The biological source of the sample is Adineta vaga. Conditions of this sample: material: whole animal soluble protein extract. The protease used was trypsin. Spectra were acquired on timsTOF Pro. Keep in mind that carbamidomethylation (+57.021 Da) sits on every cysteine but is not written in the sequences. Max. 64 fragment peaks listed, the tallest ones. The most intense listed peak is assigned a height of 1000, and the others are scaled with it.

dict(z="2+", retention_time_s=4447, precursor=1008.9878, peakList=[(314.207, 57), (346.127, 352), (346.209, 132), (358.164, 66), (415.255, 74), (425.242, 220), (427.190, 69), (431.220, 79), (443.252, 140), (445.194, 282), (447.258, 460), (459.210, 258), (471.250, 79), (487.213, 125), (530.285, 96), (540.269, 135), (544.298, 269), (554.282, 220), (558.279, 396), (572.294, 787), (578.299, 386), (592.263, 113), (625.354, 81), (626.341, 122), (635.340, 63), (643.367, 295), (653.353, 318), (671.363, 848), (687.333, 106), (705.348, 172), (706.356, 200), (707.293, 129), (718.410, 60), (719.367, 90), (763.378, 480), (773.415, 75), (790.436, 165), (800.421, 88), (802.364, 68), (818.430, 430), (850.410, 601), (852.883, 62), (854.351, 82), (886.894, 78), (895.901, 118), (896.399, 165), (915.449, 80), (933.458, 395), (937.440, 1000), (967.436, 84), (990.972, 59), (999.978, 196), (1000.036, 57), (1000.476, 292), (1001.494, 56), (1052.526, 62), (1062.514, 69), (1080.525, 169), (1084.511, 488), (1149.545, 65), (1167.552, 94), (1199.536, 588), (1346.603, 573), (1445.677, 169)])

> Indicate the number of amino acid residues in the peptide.
Number of residues: 18.

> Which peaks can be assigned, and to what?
[(314.207, "b3"), (346.127, "internal SEE"), (346.209, "y3"), (358.164, "internal EEV"), (415.255, "a4"), (425.242, "b4-H2O"), (443.252, "b4"), (445.194, "internal SEEV"), (447.258, "y4"), (459.210, "internal LSEE"), (544.298, "a5"), (554.282, "b5-H2O"), (572.294, "b5"), (578.299, "y5"), (643.367, "a6"), (653.353, "b6-H2O"), (671.363, "b6"), (706.356, "y6"), (763.378, "y7"), (790.436, "a7"), (800.421, "b7-H2O"), (818.430, "b7"), (850.410, "y8"), (886.894, "y16-H2O^2"), (895.901, "y16^2"), (896.399, "y16^2 isotope"), (915.449, "b8-H2O"), (933.458, "b8"), (937.440, "y9"), (999.978, "precursor-H2O^2"), (1000.476, "precursor-NH3^2"), (1052.526, "a9"), (1062.514, "b9-H2O"), (1080.525, "b9"), (1084.511, "y10"), (1149.545, "b10-H2O"), (1167.552, "b10"), (1199.536, "y11"), (1346.603, "y12"), (1445.677, "y13")]

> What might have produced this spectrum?
LLSEEVFDFSSGQMTQAK (confident)

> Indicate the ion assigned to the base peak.
For m/z 937.440, the assignment is y9: the last 9 residues (SSGQMTQAK), charge 1+.